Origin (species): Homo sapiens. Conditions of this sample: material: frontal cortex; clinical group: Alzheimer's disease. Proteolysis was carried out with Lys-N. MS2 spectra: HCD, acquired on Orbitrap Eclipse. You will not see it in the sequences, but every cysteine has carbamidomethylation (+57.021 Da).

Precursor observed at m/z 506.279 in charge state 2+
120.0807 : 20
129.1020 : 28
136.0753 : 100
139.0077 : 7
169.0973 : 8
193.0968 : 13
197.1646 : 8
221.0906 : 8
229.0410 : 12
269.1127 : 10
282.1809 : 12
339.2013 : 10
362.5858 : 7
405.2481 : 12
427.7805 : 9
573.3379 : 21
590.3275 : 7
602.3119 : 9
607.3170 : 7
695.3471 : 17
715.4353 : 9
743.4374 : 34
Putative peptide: KYLPALGYS (good)
Formula: C49H74N10O13 | Calculated mass: 1010.5437 Da | Explained intensity: 62% | Bonds covered: 3 of 8 | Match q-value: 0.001 | From protein: Tyrosine--tRNA ligase, cytoplasmic (YARS1, P54577) | Residues: 197-205 | Precursor neutral mass: 1010.543 Da
What each peak is: [(269.1127, "y2"), (405.2481, "b3"), (573.3379, "b5"), (743.4374, "b7"), (169.0973, "internal PA"), (193.0968, "internal GY-CO"), (221.0906, "internal GY"), (282.1809, "internal LPA"), (339.2013, "internal PALG"), (136.0753, "imm Y")]